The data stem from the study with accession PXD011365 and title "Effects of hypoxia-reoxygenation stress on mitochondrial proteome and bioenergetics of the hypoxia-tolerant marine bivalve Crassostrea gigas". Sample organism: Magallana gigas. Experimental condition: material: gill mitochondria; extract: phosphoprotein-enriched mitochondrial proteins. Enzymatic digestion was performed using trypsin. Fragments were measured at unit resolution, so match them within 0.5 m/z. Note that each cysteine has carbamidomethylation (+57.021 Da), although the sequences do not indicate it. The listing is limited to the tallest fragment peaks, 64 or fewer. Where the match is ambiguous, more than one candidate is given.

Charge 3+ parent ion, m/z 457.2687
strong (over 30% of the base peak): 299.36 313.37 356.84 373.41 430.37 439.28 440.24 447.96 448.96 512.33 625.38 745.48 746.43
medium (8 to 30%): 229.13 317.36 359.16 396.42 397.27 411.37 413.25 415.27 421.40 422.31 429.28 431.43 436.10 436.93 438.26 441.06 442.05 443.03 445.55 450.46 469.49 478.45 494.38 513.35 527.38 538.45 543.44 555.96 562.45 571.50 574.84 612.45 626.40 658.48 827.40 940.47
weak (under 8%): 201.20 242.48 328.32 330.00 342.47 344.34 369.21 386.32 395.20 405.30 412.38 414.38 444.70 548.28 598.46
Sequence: LDVSPISDIIGIK (prob. 99%)
Modified residues: none | Elemental formula: C62H108N14O20 | Calculated monoisotopic mass: 1368.7864 Da | Precursor mass error: -1.6 ppm | Intensity explained: 57% | Bond coverage: 11 of 12 | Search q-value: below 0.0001 | From protein: Electron transfer flavoprotein subunit alpha (A0A8W8HS69) | Protein positions: 128-140 | Order taken from the database: L1-D2
Fragment ions: 745.48 y7 | 512.33 b5 | 373.41 y7++ | 430.37 y4 | 313.37 b6++ | 356.84 b7++ | 625.38 b6 | 746.43 y7 M+1 | 527.38 b10++ | 317.36 y3 | 658.48 y6 | 469.49 y9-H2O++ | 571.50 y11++ | 397.27 b4-H2O | 543.44 y5 | 612.45 b12++ | 513.35 b5 M+1 | 431.43 y4 M+1 | 478.45 y9++ | 229.13 b2 | 415.27 b4 | 494.38 b5-H2O | 555.96 b11++ | 940.47 b9 | 626.40 b6 M+1 | 827.40 b8 | 330.00 y6++ | 201.20 a2 | 328.32 b3 | 405.30 b8-H2O++